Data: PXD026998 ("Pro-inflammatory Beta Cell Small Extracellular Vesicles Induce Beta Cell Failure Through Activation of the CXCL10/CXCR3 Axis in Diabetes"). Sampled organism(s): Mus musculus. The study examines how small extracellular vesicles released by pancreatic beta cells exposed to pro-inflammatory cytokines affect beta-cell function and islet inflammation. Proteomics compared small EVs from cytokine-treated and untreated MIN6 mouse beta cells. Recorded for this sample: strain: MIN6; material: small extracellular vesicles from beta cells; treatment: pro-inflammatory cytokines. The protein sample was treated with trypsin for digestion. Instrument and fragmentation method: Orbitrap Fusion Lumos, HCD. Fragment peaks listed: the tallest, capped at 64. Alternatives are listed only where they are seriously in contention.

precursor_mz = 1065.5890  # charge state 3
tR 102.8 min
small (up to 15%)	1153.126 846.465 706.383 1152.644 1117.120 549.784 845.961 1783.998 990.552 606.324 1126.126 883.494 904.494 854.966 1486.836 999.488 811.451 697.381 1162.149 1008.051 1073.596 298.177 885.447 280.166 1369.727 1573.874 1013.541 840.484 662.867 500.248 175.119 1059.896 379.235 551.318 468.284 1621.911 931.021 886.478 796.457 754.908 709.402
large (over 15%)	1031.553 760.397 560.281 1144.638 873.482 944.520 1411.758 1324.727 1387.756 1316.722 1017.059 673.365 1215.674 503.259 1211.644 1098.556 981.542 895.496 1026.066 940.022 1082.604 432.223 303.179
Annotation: 175.12 -> y1 +R; 303.18 -> y2 +Q; 432.22 -> y3 +E; 503.26 -> y4 +A; 560.28 -> y5 +G; 673.37 -> y6 +L; 760.40 -> y7 +S; 873.48 -> y8 +L; 944.52 -> y9 +A; 1031.55 -> y10 +S; 1144.64 -> y11 +L; 1215.67 -> y12 +A; 1316.72 -> y13 +T; 1387.76 -> y14 +A; 1486.84 -> y15 +V; 1573.87 -> y16 +S; 1784.00 -> y18 +PL; 885.45 -> b9; 999.49 -> b10 +N; 500.25 -> b10^2+; 1098.56 -> b11 +V; 549.78 -> b11^2+; 1211.64 -> b12 +L; 606.32 -> b12^2+; 1324.73 -> b13 +L; 662.87 -> b13^2+; 1411.76 -> b14 +S; 706.38 -> b14^2+; 754.91 -> b15^2+ +P; 1621.91 -> b16 +L; 811.45 -> b16^2+; 854.97 -> b17^2+ +S; 904.49 -> b18^2+ +V; 940.02 -> b19^2+ +A; 990.55 -> b20^2+ +T; 1026.07 -> b21^2+ +A; 1082.60 -> b22^2+ +L; 1126.13 -> b23^2+ +S; 1013.54 -> y10-H2O; 883.49 -> y18-H2O^2+; 697.38 -> b14-H2O^2+; 845.96 -> b17-H2O^2+; 895.50 -> b18-H2O^2+; 931.02 -> b19-H2O^2+; 981.54 -> b20-H2O^2+; 1017.06 -> b21-H2O^2+; 1073.60 -> b22-H2O^2+; 1117.12 -> b23-H2O^2+; 1152.64 -> b24-H2O^2+; 1153.13 -> b24-NH3^2+; 280.17 -> LSP-H2O internal; 298.18 -> LSP internal; 468.28 -> PLSVA internal; 846.47 -> b17-H2O^2+ M+1
Putative peptide: VRSGESPTANVLLSPLSVATALSALSLGAEQR
Chance of being right: 99%
Not ruled out: none close
Theoretical neutral mass: 3193.7307 Da; Precursor error: +4.5 ppm; Explained intensity: 95%; Backbone bonds with an ion: 23 of 31; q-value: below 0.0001; Organism: Bos taurus; Observed mass: 3193.745 Da; Residues the ladder does not order: V1-A9